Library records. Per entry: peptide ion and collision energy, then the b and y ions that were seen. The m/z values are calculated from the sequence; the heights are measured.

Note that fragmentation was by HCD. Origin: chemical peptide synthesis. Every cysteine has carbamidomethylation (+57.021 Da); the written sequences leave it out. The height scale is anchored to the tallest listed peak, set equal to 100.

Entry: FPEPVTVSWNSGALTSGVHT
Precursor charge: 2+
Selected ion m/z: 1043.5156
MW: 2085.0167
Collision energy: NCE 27
1043.512 | 100 y11
1043.520 | 100 b9
1316.623 | 12 y13
856.934 | 10 y17²⁺
374.171 | 8 b3
257.124 | 8 y2
857.440 | 7 b8
983.987 | 5 b19²⁺
1516.739 | 5 y15
1712.860 | 5 y17
969.981 | 5 y19²⁺
245.128 | 4 b2
770.408 | 4 b7
570.292 | 4 b5
1415.691 | 4 y14
1229.591 | 4 y12
601.294 | 4 y6
929.469 | 3 y10
500.246 | 3 y5
842.437 | 2 y9
413.214 | 2 y4
714.378 | 2 y7
671.340 | 2 b6
921.455 | 1 y18²⁺
1841.903 | 1 y18
785.415 | 1 y8
1372.653 | 1 b13
1829.907 | 1 b18
471.224 | 1 b4
1615.807 | 1 y16
758.873 | 1 y15²⁺
1586.785 | 1 b15
1244.595 | 1 b11

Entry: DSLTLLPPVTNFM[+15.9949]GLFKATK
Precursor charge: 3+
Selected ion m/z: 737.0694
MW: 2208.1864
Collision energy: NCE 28
783.921 | 100 y14²⁺
840.463 | 20 y15²⁺
530.282 | 7 b5
947.529 | 7 y17²⁺
897.005 | 6 y16²⁺
417.198 | 5 b4
643.366 | 5 b6
735.395 | 4 y13²⁺
316.150 | 2 b3
203.066 | 2 b2
319.198 | 2 y3
147.113 | 2 y1
1469.782 | 1 y13
529.789 | 1 y9²⁺
248.160 | 1 y2

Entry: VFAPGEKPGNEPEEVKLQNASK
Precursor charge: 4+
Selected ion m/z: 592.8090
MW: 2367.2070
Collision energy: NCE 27
684.352 | 100 y19³⁺
708.031 | 70 y20³⁺
247.144 | 36 b2
318.181 | 12 b3
757.053 | 10 y21³⁺
621.838 | 8 y11²⁺
820.418 | 8 y15²⁺
652.001 | 7 y18³⁺
660.367 | 3 y6
147.113 | 3 y1
547.281 | 2 y15³⁺
547.283 | 2 y5
788.462 | 2 y7
977.497 | 2 y18²⁺
884.465 | 2 y16²⁺
444.269 | 1 y8²⁺
508.790 | 1 y9²⁺
234.145 | 1 y2

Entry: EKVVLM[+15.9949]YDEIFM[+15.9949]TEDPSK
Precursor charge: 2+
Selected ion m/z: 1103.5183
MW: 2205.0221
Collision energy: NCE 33
331.198 | 100 y3
357.213 | 70 b3
258.145 | 32 b2
456.282 | 24 b4
676.315 | 18 y6
446.225 | 18 y4
970.419 | 9 y8
569.366 | 9 b5
147.113 | 8 y1
234.145 | 8 y2
575.267 | 6 y5

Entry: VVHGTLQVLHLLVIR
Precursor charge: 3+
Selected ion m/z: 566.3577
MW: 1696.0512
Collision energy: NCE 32
750.498 | 100 y6
613.440 | 64 y5
681.435 | 63 y12²⁺
749.964 | 54 y13²⁺
375.753 | 39 y6²⁺
336.203 | 31 b3
863.583 | 28 y7
735.415 | 21 b7
834.483 | 17 b8
175.119 | 16 y1
387.271 | 14 y3
962.651 | 13 y8
652.924 | 12 y11²⁺
542.817 | 11 b10²⁺
199.144 | 10 b2
947.567 | 9 b9
432.295 | 9 y7²⁺
602.400 | 8 y10²⁺
1090.709 | 7 y9
288.203 | 6 y2
607.356 | 6 b6
368.211 | 6 b7²⁺
599.359 | 4 b11²⁺
545.858 | 4 y9²⁺
481.829 | 4 y8²⁺
393.224 | 3 b4
1203.794 | 3 y10
799.499 | 2 y14²⁺
417.745 | 2 b8²⁺
655.901 | 2 b12²⁺
1304.841 | 2 y11
1361.863 | 2 y12
705.435 | 2 b13²⁺

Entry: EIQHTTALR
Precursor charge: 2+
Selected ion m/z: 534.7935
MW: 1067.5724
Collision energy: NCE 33
698.394 | 100 y6
561.336 | 84 y5
826.453 | 48 y7
460.288 | 33 y4
349.701 | 32 y6²⁺
175.119 | 24 y1
413.730 | 11 y7²⁺
359.240 | 9 y3
470.272 | 8 y8²⁺
243.134 | 7 b2
371.193 | 6 b3
288.203 | 5 y2
609.299 | 3 b5
781.384 | 2 b7
710.347 | 2 b6
894.468 | 2 b8

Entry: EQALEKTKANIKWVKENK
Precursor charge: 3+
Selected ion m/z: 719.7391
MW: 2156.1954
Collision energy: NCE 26
950.554 | 100 y16²⁺
803.441 | 66 y6
858.494 | 44 y14²⁺
915.036 | 42 y15²⁺
677.888 | 37 b12²⁺
261.156 | 36 y2
258.108 | 34 b2
949.031 | 30 b16²⁺
793.972 | 28 y13²⁺
931.536 | 28 y7
329.146 | 25 b3
729.925 | 24 y12²⁺
147.113 | 24 y1
518.293 | 20 y4
617.362 | 18 y5
820.462 | 16 b14²⁺
390.198 | 13 y3
1006.052 | 12 b17²⁺
884.509 | 12 b15²⁺
770.928 | 11 b13²⁺
466.272 | 10 y7²⁺
1226.674 | 9 b11
442.230 | 9 b4

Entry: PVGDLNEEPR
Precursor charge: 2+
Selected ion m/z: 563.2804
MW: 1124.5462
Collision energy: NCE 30
929.432 | 100 y8
197.128 | 41 b2
272.172 | 33 y2
1028.501 | 24 y9
757.384 | 20 y6
644.300 | 19 y5
369.177 | 16 b4
530.257 | 8 y4
254.150 | 8 b3
854.389 | 7 b8
401.214 | 7 y3
514.754 | 7 y9²⁺
872.411 | 7 y7
482.261 | 5 b5
175.119 | 4 y1
725.346 | 3 b7
596.304 | 3 b6

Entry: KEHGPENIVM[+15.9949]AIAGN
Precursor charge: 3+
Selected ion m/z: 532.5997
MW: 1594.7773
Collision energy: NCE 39
133.061 | 100 y1
453.227 | 48 b8²⁺
502.762 | 46 b9²⁺
190.082 | 43 y2
576.279 | 39 b10²⁺
396.685 | 18 b7²⁺
611.798 | 18 b11²⁺
905.448 | 17 b8
792.363 | 16 b7
261.119 | 13 y3
1004.516 | 12 b9
452.225 | 5 b4
395.204 | 5 b3
678.321 | 4 b6
1222.589 | 3 b11
258.145 | 2 b2
1151.551 | 2 b10
549.278 | 1 b5

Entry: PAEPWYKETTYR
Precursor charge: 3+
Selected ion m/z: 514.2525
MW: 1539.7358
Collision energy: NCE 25
622.309 | 100 y9²⁺
722.349 | 77 y11²⁺
669.320 | 44 y5
686.830 | 33 y10²⁺
298.140 | 26 b3
169.097 | 24 b2
540.278 | 23 y4
797.415 | 16 y6
399.211 | 14 y6²⁺
744.335 | 14 b6
581.272 | 11 b5
501.240 | 9 b8²⁺
960.479 | 9 y7
573.783 | 6 y8²⁺
439.230 | 5 y3
480.743 | 5 y7²⁺
175.119 | 5 y1
338.182 | 2 y2
551.764 | 2 b9²⁺
395.193 | 2 b4
872.430 | 2 b7
1243.611 | 1 y9
1146.558 | 1 y8
436.719 | 1 b7²⁺
602.288 | 1 b10²⁺
270.642 | 1 y4²⁺
220.119 | 1 y3²⁺
683.819 | 1 b11²⁺

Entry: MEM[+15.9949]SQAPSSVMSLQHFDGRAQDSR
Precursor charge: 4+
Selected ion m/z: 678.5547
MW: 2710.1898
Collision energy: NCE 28
673.322 | 100 y18³⁺
262.151 | 67 y2
824.386 | 36 y14²⁺
758.866 | 31 y13²⁺
261.090 | 31 b2
395.202 | 30 y7²⁺
1009.479 | 25 y18²⁺
408.126 | 22 b3
697.001 | 19 y19³⁺
658.808 | 18 y11²⁺
917.437 | 14 y16²⁺
694.253 | 14 b6
715.350 | 13 y12²⁺
960.953 | 12 y17²⁺
623.216 | 11 b5
789.396 | 8 y7
175.119 | 8 y1
549.927 | 8 y14³⁺
817.710 | 7 y22³⁺